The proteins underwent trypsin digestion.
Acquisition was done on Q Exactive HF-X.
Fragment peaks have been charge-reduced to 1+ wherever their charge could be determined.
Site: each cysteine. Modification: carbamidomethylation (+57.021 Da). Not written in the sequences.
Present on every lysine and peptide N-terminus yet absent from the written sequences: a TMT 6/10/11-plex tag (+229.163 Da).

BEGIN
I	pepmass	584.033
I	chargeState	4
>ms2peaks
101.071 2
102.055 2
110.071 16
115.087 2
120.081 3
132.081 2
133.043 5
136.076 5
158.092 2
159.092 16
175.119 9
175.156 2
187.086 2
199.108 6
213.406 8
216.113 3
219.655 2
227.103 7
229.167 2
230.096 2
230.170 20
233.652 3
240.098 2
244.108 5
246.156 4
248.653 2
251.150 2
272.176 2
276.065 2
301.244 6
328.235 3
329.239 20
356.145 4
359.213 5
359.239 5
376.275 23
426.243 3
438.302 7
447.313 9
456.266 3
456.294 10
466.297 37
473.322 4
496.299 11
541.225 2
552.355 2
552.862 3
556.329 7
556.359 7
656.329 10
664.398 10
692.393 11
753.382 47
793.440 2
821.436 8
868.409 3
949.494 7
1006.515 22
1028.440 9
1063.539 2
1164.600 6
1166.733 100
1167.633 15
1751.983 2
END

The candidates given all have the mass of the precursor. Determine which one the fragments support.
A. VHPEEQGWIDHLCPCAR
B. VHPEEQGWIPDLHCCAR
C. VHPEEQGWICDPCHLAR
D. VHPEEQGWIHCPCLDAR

C.

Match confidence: 99%
Interpreted peaks:
* 753.382 = y6
* 466.297 = b2
* 1006.515 = b7
* 230.170 = intact tag
* 329.239 = b1
* 159.092 = immonium W
* 110.071 = immonium H
* 692.393 = b4
* 496.299 = y4
* 664.398 = a4
* 656.329 = y5
* 175.119 = y1
* 1028.440 = y8
* 821.436 = b5
* 949.494 = b6
* 227.103 = internal-PE
* 438.302 = a2
* 301.244 = a1
* 199.108 = internal-PE-CO
* 359.239 = y3
* 133.043 = immonium C(cam)
* 244.108 = internal-GW
* 356.145 = internal-PEE
* 246.156 = y2
* 868.409 = y7
* 233.652 = b2²⁺
* 216.113 = internal-GW-CO
* 251.150 = internal-HL
* 248.653 = y4²⁺
* 102.055 = immonium E
* 276.065 = internal-CD
* 793.440 = a5
* 158.092 = y1-NH3
* 541.225 = internal-PEEQG
* 101.071 = immonium Q